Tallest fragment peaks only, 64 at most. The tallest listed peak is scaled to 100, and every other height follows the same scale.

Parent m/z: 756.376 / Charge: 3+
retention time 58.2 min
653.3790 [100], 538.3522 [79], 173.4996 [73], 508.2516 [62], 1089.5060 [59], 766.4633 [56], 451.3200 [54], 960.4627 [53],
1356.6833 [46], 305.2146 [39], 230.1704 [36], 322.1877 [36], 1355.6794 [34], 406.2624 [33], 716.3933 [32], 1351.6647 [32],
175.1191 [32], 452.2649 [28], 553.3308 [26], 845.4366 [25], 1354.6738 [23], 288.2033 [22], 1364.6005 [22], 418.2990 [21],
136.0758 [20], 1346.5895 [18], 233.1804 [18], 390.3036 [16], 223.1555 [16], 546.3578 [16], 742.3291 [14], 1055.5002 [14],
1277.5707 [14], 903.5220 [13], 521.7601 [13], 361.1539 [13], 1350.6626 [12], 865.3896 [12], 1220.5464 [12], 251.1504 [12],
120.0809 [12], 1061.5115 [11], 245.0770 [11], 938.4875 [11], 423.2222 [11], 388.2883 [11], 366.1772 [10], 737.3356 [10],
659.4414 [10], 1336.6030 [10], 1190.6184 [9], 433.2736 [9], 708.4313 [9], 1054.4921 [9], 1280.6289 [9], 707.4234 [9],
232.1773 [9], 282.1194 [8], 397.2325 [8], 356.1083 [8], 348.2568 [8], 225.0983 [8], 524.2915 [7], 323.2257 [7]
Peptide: [+304.2071]-TFYEDEMGSHLDSK[+304.2071] (confidence 99%)
PTMs: a TMTpro tag on the N-terminus and a TMTpro tag on K14; Theoretical neutral mass: 2266.1073 Da; Share of listed intensity explained: 55%; Cleavages seen: 13 of 13; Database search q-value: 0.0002; Protein match: A kinase (PRKA) anchor protein 8-like (Akap8l, A0A9K3Y6N0); Species: Rattus norvegicus; Residues the ladder does not order: none
Peaks accounted for: 451.32: y1; 538.35: y2; 653.38: y3; 766.46: y4; 903.52: y5; 452.26: y5++; 524.29: y7++; 406.26: b1; 553.33: b2; 716.39: b3; 845.44: b4; 960.46: b5; 1089.51: b6; 1220.55: b7; 1277.57: b8; 1364.60: b9; 865.39: b12++; 1346.59: b9-H2O; 742.33: b10-H2O++; 1061.51: a6; 1336.60: a9; 223.16: int. HL-CO; 225.10: int. SH; 245.08: int. ED; 251.15: int. HL; 282.12: int. GSH; 366.18: int. HLD; 120.08: immonium F; 136.08: immonium Y; 305.21: whole tag

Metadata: Material from Rattus norvegicus was analysed. Experimental condition: material: whole brain. Digestion of the proteins employed trypsin. Note that the data were acquired on Orbitrap Fusion with HCD fragmentation.